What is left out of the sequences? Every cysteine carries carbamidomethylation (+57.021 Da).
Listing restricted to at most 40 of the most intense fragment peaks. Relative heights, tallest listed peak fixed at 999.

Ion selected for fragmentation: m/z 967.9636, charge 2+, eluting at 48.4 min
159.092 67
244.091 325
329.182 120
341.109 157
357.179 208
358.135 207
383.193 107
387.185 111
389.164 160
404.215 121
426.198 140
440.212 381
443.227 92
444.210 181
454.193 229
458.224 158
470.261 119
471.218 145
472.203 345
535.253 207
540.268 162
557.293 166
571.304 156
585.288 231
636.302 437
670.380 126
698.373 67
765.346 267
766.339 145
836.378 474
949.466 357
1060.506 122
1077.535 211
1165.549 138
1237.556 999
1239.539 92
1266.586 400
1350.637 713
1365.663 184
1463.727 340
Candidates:
1. LDN(deam)GALLCQLAETMQEK (confidence 0.99)
PTMs: deamidation on N3
Molecular formula: C80H135N21O30S2
Theoretical neutral mass: 1933.9125 Da
Precursor error: +0.1 ppm
Cleavages seen: 10 of 16
Species: Homo sapiens
Residues the ladder does not order: L1-A5, Q15-K17
Fragment assignments:
ion	m/z
N(deam)GA internal	244.09
N(deam)GAL internal	357.18
y3-NH3	387.19
y3	404.22
a5	444.21
b5-H2O	454.19
b5	472.20
y4	535.25
a6	557.29
b6	585.29
y5	636.30
a7	670.38
b7	698.37
y6	765.35
y7	836.38
y8	949.47
y9-NH3	1060.51
y9	1077.54
y10	1237.56
y11	1350.64
y12	1463.73

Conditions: The sample was prepared from Homo sapiens. Fragmentation = HCD.